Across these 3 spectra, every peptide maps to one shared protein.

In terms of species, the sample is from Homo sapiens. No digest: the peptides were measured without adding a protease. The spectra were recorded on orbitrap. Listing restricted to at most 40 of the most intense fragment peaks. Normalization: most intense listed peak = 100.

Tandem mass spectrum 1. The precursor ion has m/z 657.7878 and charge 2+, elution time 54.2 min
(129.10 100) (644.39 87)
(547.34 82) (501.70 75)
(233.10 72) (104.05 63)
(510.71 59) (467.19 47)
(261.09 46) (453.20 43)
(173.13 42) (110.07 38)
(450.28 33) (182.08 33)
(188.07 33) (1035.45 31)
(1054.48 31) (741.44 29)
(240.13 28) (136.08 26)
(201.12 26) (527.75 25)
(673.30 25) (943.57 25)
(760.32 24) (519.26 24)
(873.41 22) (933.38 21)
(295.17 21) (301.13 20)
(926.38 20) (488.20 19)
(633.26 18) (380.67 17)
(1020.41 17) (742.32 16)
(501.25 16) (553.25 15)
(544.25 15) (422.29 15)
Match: MEKEDYHSLY
Probability: 99%
Interpreted peaks:
(129.10 100)(n/a) (644.39 87)(n/a)
(547.34 82)(n/a) (501.70 75)(b8-H2O^2)
(233.10 72)(a2) (104.05 63)(immonium M)
(510.71 59)(b8^2) (467.19 47)(b7^2)
(261.09 46)(b2) (453.20 43)(n/a)
(173.13 42)(SL-CO internal) (110.07 38)(immonium H)
(450.28 33)(n/a) (182.08 33)(y1)
(188.07 33)(n/a) (1035.45 31)(n/a)
(1054.48 31)(y8) (741.44 29)(n/a)
(240.13 28)(n/a) (136.08 26)(immonium Y)
(201.12 26)(SL internal) (527.75 25)(y8^2)
(673.30 25)(n/a) (943.57 25)(n/a)
(760.32 24)(n/a) (519.26 24)(y4)
(873.41 22)(n/a) (933.38 21)(b7)
(295.17 21)(y2) (301.13 20)(YH internal)
(926.38 20)(y7) (488.20 19)(n/a)
(633.26 18)(b5) (380.67 17)(n/a)
(1020.41 17)(b8) (742.32 16)(n/a)
(501.25 16)(y4-H2O) (553.25 15)(n/a)
(544.25 15)(n/a) (422.29 15)(n/a)

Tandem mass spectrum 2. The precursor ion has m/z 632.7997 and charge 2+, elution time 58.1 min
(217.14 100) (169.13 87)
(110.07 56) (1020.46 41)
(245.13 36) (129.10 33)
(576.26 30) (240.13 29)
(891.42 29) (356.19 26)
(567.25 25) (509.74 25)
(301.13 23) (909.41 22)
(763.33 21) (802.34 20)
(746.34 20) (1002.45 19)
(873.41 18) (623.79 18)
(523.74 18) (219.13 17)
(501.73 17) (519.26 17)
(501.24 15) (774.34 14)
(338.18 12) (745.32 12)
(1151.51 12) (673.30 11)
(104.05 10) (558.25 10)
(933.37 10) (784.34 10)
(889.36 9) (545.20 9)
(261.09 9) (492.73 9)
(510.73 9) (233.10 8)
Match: LMEKEDYHSL
Probability: 99%
Interpreted peaks:
(217.14 100)(a2) (169.13 87)(n/a)
(110.07 56)(immonium H) (1020.46 41)(y8)
(245.13 36)(b2) (129.10 33)(n/a)
(576.26 30)(y9^2) (240.13 29)(n/a)
(891.42 29)(y7) (356.19 26)(y3)
(567.25 25)(b9^2) (509.74 25)(n/a)
(301.13 23)(YH internal) (909.41 22)(b7)
(763.33 21)(y6) (802.34 20)(n/a)
(746.34 20)(b6) (1002.45 19)(y8-H2O)
(873.41 18)(y7-H2O) (623.79 18)(precursor-H2O^2)
(523.74 18)(b8^2) (219.13 17)(y2)
(501.73 17)(y8-H2O^2) (519.26 17)(y4)
(501.24 15)(y4-H2O) (774.34 14)(n/a)
(338.18 12)(y3-H2O) (745.32 12)(y6-H2O)
(1151.51 12)(y9) (673.30 11)(n/a)
(104.05 10)(immonium M) (558.25 10)(b9-H2O^2)
(933.37 10)(n/a) (784.34 10)(n/a)
(889.36 9)(n/a) (545.20 9)(EDYH internal)
(261.09 9)(ME internal) (492.73 9)(n/a)
(510.73 9)(y8^2) (233.10 8)(ME-CO internal)

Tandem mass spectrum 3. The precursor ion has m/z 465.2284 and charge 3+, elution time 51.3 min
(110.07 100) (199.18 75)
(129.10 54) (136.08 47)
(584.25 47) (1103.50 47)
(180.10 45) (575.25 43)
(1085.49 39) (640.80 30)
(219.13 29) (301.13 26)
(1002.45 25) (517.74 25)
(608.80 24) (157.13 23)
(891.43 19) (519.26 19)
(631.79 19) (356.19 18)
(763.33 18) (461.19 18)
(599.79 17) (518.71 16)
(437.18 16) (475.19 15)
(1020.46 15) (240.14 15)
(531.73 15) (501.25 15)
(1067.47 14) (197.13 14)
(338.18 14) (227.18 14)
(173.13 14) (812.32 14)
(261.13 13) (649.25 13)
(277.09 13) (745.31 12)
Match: LLM(ox)EKEDYHSL
Probability: 99%
Interpreted peaks:
(110.07 100)(immonium H) (199.18 75)(a2)
(129.10 54)(n/a) (136.08 47)(immonium Y)
(584.25 47)(y9^2) (1103.50 47)(y9-CH4SO)
(180.10 45)(n/a) (575.25 43)(y9-H2O^2)
(1085.49 39)(n/a) (640.80 30)(y10^2)
(219.13 29)(y2) (301.13 26)(YH internal)
(1002.45 25)(y8-H2O) (517.74 25)(n/a)
(608.80 24)(y10-CH4SO^2) (157.13 23)(n/a)
(891.43 19)(y7) (519.26 19)(y4)
(631.79 19)(b10^2) (356.19 18)(y3)
(763.33 18)(y6) (461.19 18)(n/a)
(599.79 17)(n/a) (518.71 16)(n/a)
(437.18 16)(n/a) (475.19 15)(n/a)
(1020.46 15)(y8) (240.14 15)(n/a)
(531.73 15)(n/a) (501.25 15)(y4-H2O)
(1067.47 14)(n/a) (197.13 14)(n/a)
(338.18 14)(y3-H2O) (227.18 14)(b2)
(173.13 14)(n/a) (812.32 14)(n/a)
(261.13 13)(LM(ox) internal) (649.25 13)(n/a)
(277.09 13)(M(ox)E internal) (745.31 12)(y6-H2O)

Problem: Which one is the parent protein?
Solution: Tyrosinase (TYR, P14679).

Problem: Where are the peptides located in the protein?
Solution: LLMEKEDYHSL (514-524), LMEKEDYHSL (515-524), MEKEDYHSLY (516-525).

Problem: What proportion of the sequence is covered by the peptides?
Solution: The peptides cover 12 of the 529 residues, i.e. 2%.